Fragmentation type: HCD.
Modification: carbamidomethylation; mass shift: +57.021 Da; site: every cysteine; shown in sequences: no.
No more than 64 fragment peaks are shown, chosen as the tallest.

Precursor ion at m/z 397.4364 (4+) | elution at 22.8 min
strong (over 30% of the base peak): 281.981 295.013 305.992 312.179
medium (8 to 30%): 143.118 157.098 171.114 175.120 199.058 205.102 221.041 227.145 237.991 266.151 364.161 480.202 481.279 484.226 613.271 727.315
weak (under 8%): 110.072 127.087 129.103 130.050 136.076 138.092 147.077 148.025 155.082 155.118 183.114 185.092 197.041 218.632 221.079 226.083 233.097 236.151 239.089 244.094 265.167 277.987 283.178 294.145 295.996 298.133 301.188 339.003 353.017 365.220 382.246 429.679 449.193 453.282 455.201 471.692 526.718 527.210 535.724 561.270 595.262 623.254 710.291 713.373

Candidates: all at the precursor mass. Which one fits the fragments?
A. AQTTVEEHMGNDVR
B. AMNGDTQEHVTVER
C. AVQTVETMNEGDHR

Choose C, AVQTVETMNEGDHR. The b and y ion matches total 1 for A, 1 for B and 9 for C.

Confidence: 0.99
Fragment annotation: 312.18 (y2); 143.12 (a2); 727.32 (y6); 484.23 (y4); 613.27 (y5); 364.16 (y6^2); 175.12 (y1); 205.10 (y3-18^2); 481.28 (b5-18); 171.11 (b2); 480.20 (y8^2); 429.68 (y7^2); 535.72 (y9-18^2); 298.13 (y5-18^2); 710.29 (y6-17); 595.26 (y5-18); 471.69 (y8-17^2); 110.07 (immonium H)